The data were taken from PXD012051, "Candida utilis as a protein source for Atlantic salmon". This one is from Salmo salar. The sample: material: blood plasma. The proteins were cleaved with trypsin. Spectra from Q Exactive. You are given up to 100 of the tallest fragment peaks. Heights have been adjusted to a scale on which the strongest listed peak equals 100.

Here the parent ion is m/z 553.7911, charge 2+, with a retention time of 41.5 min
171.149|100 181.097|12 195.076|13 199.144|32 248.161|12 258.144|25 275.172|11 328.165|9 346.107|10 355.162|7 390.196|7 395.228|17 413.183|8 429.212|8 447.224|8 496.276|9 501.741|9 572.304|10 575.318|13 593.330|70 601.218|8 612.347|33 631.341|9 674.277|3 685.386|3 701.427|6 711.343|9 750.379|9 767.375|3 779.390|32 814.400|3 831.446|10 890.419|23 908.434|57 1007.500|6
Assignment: VVEGEPTFTK [99%]
Formula: C50H79N11O17
Calculated mass: 1105.5655 Da
Mass error: +1.9 ppm
Bonds covered: 7 of 9
Source protein: Periostin isoform X1 (postna, A0ABM3CHZ7)
Observed mass: 1105.568 Da
Residues whose order the peaks leave open: G4-E5, T9-K10
Matched peaks: {"y2": 248.16, "y3": 395.23, "y4": 496.28, "y5": 593.33, "y7": 779.39, "y7 2+": 390.20, "y8": 908.43, "y9": 1007.50, "b2": 199.14, "y5-H2O": 575.32, "y8-H2O": 890.42, "a2": 171.15, "internal-PTFT": 447.22}